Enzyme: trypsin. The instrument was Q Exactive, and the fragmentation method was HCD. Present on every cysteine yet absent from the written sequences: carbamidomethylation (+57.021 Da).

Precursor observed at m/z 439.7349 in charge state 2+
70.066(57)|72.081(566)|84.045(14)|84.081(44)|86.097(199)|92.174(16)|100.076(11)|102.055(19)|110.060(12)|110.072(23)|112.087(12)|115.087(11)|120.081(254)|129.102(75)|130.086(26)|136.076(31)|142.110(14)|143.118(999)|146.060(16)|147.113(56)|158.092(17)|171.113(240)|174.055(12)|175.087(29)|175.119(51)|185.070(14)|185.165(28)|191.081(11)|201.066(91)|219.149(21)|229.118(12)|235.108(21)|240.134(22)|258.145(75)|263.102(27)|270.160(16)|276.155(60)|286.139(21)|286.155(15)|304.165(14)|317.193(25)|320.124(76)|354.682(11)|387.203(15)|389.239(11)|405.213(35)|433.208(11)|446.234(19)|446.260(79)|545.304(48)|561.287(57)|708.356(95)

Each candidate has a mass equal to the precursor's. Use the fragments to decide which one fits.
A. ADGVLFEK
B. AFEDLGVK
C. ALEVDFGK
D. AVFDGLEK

The answer is D. Series b and y, matched ions: 2 for A, 1 for B, 1 for C and 9 for D.

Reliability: 0.99
Interpreted peaks:
72.081	imm(V)
84.045	imm(E-H2O)
84.081	imm(K-NH3)
86.097	imm(L/I)
102.055	imm(E)
120.081	imm(F)
129.102	y1-H2O
130.086	y1-NH3
143.118	a2
147.113	y1
171.113	b2
235.108	int. FD-CO
258.145	y2-H2O
263.102	int. FD
276.155	y2
286.139	int. DGL
320.124	int. FDG
354.682	y6^2
389.239	y3
405.213	a4
433.208	b4
446.260	y4
561.287	y5
708.356	y6